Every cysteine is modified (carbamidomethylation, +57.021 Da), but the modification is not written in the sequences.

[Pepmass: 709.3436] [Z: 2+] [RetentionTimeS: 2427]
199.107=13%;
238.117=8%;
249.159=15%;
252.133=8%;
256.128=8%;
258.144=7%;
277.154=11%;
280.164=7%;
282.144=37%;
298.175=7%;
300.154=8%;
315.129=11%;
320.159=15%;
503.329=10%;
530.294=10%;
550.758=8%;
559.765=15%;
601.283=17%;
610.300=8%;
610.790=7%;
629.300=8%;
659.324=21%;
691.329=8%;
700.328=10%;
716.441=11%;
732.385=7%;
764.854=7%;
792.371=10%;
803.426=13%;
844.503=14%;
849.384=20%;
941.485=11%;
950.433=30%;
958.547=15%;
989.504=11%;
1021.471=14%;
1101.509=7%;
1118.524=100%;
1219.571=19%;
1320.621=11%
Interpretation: PTTPATGYSGYFR
Match confidence: high
PTMs: none; Formula: C65H92N16O20; Calculated mass: 1416.6674 Da; Matched intensity: 55%; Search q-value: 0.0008; Neutral mass: 1416.673 Da
Interpreted peaks: y(10) = 1118.524 | b(3)-H2O = 282.144 | y(8) = 950.433 | y(7) = 849.384 | y(11) = 1219.571 | y(11)-H2O++ = 601.283 | y(10)++ = 559.765 | y(9) = 1021.471 | b(2) = 199.107 | y(12) = 1320.621 | prec-H2O++ = 700.328 | y(6) = 792.371 | b(3) = 300.154 | y(10)-H2O++ = 550.758 | y(5) = 629.300

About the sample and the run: Taxon: Phaeodactylum tricornutum. Conditions of this sample: material: cells. The peptides result from digestion with trypsin. The mass spectrometer was Q Exactive Plus.